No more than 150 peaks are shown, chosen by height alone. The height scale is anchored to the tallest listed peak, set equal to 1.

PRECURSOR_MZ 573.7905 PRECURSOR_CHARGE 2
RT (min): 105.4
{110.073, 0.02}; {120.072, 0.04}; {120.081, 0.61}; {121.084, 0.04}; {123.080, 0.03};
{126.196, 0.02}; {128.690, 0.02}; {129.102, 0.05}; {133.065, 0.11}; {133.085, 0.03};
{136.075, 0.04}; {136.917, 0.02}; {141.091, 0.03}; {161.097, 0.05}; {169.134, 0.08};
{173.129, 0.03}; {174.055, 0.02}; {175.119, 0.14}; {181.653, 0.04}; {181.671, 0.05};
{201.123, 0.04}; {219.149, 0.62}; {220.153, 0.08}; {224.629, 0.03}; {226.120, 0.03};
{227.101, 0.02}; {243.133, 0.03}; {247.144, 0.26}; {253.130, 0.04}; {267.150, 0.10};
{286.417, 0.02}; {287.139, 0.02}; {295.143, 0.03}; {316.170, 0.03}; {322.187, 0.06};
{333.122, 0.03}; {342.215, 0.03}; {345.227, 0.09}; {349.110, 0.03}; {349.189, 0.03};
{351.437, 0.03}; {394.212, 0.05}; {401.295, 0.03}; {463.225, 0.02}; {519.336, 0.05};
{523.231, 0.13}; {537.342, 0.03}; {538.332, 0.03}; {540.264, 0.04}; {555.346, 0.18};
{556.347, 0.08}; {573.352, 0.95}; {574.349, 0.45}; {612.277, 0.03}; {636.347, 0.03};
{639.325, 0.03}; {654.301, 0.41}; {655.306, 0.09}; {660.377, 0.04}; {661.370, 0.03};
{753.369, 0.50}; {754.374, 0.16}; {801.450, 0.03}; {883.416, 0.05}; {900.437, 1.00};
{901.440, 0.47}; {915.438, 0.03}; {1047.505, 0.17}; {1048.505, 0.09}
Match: VFFVNW[Dioxidation]FR
P(correct): 90%
Modifications: dioxidation on W6
Formula: C58H75N13O12
Monoisotopic mass: 1145.5658 Da
Precursor error: +0.6 ppm
Share of listed intensity explained: 62%
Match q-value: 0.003
From protein: Phosphoenolpyruvate carboxykinase [GTP] (pckG, P9WIH3)
Location: 496-503
Organism: Mycobacterium tuberculosis
Peak labels:
  175.119 y1
  322.187 y2
  540.264 y3
  654.301 y4
  753.369 y5
  900.437 y6
  1047.505 y7
  247.144 b2
  394.212 b3
  523.231 y3-17
  883.416 y6-17
  219.149 a2
  267.150 FF-28 internal
  295.143 FF internal
  333.122 NW[Dioxidation] internal
  120.081 imm F
  121.084 imm F+i
  220.153 a2+i
  655.306 y4+i
  754.374 y5+i
  901.440 y6+i
  1048.505 y7+i

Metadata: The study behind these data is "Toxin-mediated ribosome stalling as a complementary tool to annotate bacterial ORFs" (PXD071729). Source species: Mycobacterium tuberculosis H37Rv. Digestion was done with trypsin. Note that the instrument was Orbitrap Eclipse.